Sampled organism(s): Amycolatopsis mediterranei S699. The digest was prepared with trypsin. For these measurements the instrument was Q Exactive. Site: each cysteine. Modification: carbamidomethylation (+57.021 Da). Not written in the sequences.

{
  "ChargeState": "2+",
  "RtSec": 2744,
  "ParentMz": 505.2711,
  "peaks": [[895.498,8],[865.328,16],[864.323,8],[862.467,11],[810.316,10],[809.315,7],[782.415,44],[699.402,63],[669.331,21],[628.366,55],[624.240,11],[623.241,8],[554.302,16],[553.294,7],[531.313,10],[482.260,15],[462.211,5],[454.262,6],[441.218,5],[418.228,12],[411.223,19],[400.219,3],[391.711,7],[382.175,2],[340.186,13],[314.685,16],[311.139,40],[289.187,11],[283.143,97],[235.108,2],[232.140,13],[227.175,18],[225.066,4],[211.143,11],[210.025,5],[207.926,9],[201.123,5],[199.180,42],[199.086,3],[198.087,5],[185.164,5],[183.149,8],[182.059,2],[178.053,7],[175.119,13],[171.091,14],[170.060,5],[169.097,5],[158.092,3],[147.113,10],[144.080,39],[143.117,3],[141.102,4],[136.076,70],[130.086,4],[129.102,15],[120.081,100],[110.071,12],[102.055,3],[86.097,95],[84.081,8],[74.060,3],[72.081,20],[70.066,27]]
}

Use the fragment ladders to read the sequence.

For the precursor at m/z 505.2711 in charge state 2+, the neutral mass is 1008.528 Da.

We read the y series from the C-terminus, starting from water plus a proton (19.018):
y1 147.113: +128.095 = K
y3 289.187: +142.074 = perhaps A + A
y4 418.228: +129.041 = E
y5 531.313: +113.085 = L/I
y6 628.366: +97.053 = P
y7 699.402: +71.036 = A
y8 862.467: +163.065 = Y
MH+ minus the last y ion: 147.07 = F

In the b series, reading runs from the N-terminus and begins at a proton (1.007):
b2 311.139: +310.132 = a gap that fits F + Y (order open)
b3 382.175: +71.036 = A

That gives FYAPLE<gap 142.074>K; these steps do not settle the rest. Each L may be isoleucine.

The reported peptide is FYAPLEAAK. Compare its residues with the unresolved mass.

AA weighs 142.074, for the gap of 142.074.
The peptide's calculated mass is 1008.528 Da.

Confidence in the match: 99%
Annotated peaks:
70.066,imm(P)
84.081,imm(K-NH3)
86.097,imm(L/I)
102.055,imm(E)
120.081,imm(F)
129.102,y1-H2O
130.086,y1-NH3
136.076,imm(Y)
141.102,int AP-CO
147.113,y1
169.097,int AP
183.149,int PL-CO
201.123,y2-NH3
211.143,int PL
235.108,int YA
283.143,a2
289.187,y3
311.139,b2
314.685,y6^2
340.186,int PLE
382.175,b3
400.219,y4-H2O
411.223,int APLE
418.228,y4
482.260,int PLEAA
531.313,y5
628.366,y6
699.402,y7
862.467,y8